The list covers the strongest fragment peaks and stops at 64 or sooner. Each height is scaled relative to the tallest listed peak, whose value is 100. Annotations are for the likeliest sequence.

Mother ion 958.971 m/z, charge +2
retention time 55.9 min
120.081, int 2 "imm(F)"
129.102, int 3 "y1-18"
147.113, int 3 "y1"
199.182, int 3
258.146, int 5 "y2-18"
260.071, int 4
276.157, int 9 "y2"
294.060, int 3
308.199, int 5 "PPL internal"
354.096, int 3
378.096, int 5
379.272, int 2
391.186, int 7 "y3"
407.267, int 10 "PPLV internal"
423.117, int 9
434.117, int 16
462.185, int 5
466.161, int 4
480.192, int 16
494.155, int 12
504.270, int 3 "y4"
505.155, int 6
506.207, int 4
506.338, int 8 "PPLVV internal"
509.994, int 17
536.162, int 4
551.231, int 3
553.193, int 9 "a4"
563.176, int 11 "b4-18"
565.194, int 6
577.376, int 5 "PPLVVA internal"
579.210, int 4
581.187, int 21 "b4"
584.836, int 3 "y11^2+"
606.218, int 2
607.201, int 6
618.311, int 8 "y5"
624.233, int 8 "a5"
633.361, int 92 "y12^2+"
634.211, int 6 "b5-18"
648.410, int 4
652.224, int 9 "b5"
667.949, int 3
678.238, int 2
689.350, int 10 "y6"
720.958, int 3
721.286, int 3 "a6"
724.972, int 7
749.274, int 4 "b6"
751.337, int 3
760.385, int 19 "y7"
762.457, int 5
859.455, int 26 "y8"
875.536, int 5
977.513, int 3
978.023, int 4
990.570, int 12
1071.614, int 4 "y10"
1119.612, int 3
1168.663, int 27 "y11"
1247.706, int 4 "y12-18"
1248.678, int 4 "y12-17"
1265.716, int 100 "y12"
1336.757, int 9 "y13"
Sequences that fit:
* (+42.01)-C(+57.02)FAC(+57.02)APPLVVAANIDEK | high, 99%
Elemental formula: C84H133N21O26S2 | Theoretical neutral mass: 1915.9172 Da | Bonds covered: 12 of 16 | Protein match: Ubiquitin-like modifier-activating enzyme 5 (UBA5, Q9GZZ9) | Observed mass: 1915.927 Da

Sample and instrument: The biological source of the sample is Homo sapiens. Fragment ions were generated by HCD.